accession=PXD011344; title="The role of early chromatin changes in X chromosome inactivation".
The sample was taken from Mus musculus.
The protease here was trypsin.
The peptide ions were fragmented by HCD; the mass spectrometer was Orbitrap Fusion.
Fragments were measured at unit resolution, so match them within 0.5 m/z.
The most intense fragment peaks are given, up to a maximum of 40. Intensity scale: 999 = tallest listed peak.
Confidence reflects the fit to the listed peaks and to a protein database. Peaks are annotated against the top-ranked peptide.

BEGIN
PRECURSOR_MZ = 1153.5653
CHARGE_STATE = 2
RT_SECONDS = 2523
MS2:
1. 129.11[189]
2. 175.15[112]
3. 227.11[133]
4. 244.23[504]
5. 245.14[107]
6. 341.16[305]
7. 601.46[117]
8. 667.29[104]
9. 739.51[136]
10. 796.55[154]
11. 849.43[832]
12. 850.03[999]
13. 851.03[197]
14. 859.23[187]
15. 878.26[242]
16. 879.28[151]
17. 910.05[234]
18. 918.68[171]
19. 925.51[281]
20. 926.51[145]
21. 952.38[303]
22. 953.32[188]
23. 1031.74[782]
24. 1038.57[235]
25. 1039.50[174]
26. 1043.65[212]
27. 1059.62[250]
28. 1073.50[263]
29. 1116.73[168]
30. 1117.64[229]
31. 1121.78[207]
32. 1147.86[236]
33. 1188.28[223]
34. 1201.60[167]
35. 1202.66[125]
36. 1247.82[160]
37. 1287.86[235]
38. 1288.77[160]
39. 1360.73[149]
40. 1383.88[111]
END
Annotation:
ion	m/z
y1-H2O	129.11
b2-H2O or y2-NH3	227.11
y2	244.23
y3-H2O	341.16
y17²⁺	918.68
y19²⁺	1031.74
y10	1073.50
y13	1360.73
Suggested sequence: LMPENPTYGETAIEVSSKDPK [90%]
Modifications: none
Theoretical neutral mass: 2305.1148 Da
Mass error: +0.5 ppm
Backbone bonds with an ion: 5 of 20
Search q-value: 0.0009
Organism: Mus musculus